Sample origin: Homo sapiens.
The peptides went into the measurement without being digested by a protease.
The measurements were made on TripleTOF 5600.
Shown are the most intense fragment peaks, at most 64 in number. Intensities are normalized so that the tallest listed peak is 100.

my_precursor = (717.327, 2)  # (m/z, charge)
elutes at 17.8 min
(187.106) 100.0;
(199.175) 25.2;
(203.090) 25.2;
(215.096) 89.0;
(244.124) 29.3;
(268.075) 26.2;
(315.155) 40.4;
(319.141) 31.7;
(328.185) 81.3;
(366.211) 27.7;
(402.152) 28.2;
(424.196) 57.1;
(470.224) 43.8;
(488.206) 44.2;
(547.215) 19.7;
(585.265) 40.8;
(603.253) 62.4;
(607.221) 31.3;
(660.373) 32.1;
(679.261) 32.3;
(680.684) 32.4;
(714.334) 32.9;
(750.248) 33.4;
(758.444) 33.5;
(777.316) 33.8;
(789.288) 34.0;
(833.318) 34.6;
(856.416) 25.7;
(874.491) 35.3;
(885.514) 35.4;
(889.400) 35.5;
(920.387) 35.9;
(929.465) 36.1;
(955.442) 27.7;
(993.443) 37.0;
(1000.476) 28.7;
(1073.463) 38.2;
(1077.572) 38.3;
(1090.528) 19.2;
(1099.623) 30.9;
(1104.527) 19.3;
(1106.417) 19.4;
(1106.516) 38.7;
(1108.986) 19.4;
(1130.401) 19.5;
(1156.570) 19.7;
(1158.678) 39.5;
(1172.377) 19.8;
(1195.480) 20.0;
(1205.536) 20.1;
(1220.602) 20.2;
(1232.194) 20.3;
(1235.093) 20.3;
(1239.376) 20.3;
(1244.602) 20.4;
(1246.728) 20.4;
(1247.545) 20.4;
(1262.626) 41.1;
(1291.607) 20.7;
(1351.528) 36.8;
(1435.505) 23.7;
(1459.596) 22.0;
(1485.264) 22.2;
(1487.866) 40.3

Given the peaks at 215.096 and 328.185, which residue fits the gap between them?
Between the peaks lies a gap of 113.089, matching leucine or isoleucine (L/I), for which the residue mass is 113.084.

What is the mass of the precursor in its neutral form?
Taking the proton mass 1.00728 off the m/z and then multiplying by 2 gives 1432.639 Da.

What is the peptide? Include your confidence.
DVIITDSSDPM[Oxidation]GPA
Match confidence: very strong, 99%

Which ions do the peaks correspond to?
187.106 (y2), 215.096 (b2), 328.185 (b3), 603.253 (y6), 488.206 (y5), 777.316 (y8), 244.124 (y3), 1247.545 (b12), 1106.417 (y11)

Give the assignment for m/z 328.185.
That peak, m/z 328.185, is b3: the first 3 residues (DVI), charge 1+.